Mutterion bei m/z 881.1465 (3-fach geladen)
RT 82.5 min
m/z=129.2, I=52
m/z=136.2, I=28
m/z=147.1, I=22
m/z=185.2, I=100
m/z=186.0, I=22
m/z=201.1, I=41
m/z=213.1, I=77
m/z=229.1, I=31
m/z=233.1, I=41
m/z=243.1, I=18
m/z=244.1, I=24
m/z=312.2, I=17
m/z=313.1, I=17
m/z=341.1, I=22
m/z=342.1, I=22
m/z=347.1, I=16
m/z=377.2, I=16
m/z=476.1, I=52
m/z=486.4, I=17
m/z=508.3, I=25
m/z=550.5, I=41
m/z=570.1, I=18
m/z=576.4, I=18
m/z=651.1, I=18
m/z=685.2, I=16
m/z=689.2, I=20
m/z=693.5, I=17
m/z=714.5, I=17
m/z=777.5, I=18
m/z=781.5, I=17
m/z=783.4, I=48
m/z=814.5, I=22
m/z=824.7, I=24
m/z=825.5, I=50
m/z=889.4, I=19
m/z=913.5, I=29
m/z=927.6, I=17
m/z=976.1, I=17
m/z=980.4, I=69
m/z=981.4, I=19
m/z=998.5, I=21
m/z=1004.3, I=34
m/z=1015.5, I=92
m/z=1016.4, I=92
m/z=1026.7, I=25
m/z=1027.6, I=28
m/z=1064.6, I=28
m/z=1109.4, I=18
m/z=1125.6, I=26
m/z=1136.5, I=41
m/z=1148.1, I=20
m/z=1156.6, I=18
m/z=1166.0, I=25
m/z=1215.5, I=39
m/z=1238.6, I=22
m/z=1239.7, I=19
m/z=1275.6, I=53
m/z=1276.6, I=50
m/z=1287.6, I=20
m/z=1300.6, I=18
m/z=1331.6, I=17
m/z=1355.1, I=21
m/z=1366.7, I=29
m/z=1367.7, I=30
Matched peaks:
y1 +K 147.1
y3 +AE 347.1
y9 1015.5
y9++ 508.3
y11 +PY 1275.6
y16++ 927.6
y20++ 1166.0
y20+++ 777.5
y21++ +V 1215.5
b2 +VI 213.1
b3 +V 312.2
b8 889.4
b10 +HV 1125.6
b11 +L 1238.6
b12 +Q 1366.7
b16++ 913.5
b20++ 1148.1
y12-H2O++ 693.5
y20-H2O++ 1156.6
a2 185.2
a9 or y9-NH3 998.5
Imm-Y 136.2
b11 iso1 1239.7
y11 iso1 1276.6
b12 iso1 1367.7
Likeliest peptide: VIVETVFTHVLQPYPTQITQAEK
Posterior probability: 99%
Alternative assignments: none
Chemical formula: C122H193N29O36
Calculated monoisotopic mass: 2640.4163 Da
Intensity explained: 42%
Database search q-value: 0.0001
Taxon: Xenopus laevis
Neutral mass: 2640.418 Da

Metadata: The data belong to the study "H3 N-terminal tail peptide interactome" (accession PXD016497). Sample species: Xenopus laevis. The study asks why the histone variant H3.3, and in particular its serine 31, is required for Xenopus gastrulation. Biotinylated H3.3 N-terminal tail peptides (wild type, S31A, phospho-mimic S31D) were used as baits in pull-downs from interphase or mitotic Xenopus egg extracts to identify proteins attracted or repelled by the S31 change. Sample conditions: material: egg extract; extract: biotinylated H3.3 N-terminal tail peptide pull-down, streptavidin beads. The digesting enzyme was trypsin. The spectra come from Orbitrap Fusion, and fragmentation was by HCD. The fragment scans are low resolution (about ±0.5 m/z).